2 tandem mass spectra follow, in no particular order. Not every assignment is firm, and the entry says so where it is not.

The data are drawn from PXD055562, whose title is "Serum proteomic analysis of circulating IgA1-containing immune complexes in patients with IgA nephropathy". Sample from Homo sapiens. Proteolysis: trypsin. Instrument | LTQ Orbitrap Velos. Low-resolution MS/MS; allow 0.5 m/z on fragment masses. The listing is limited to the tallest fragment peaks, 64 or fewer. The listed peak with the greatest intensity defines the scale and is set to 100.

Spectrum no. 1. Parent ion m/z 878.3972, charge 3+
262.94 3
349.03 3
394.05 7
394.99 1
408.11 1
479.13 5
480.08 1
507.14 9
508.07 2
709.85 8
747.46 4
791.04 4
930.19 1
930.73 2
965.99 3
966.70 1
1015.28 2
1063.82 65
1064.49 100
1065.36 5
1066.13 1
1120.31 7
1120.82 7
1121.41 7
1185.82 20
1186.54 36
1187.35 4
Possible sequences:
#1 YVMLPVADQYDCITHYEGSTCPK (fairly high)
PTMs: none
Calculated mass: 2632.1648 Da
Precursor mass error: +1.9 ppm
Residues the ladder does not order: Y1-V2, P5-V6, A7-K23
Fragment matches:
262.94 3 b2
349.03 3 none
394.05 7 b3
394.99 1 b3 M+1
408.11 1 none
479.13 5 none
480.08 1 none
507.14 9 b4
508.07 2 b4 M+1
709.85 8 y19+++
747.46 4 none
791.04 4 y21+++
930.19 1 none
930.73 2 none
965.99 3 y17++
966.70 1 none
1015.28 2 none
1063.82 65 y19++
1064.49 100 none
1065.36 5 none
1066.13 1 none
1120.31 7 none
1120.82 7 y20++
1121.41 7 none
1185.82 20 y21++
1186.54 36 none
1187.35 4 none

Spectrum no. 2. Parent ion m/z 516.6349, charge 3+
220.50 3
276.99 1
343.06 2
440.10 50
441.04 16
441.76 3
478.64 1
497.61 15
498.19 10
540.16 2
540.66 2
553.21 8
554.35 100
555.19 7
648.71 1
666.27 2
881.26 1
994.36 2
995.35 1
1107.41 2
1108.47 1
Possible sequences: no confident match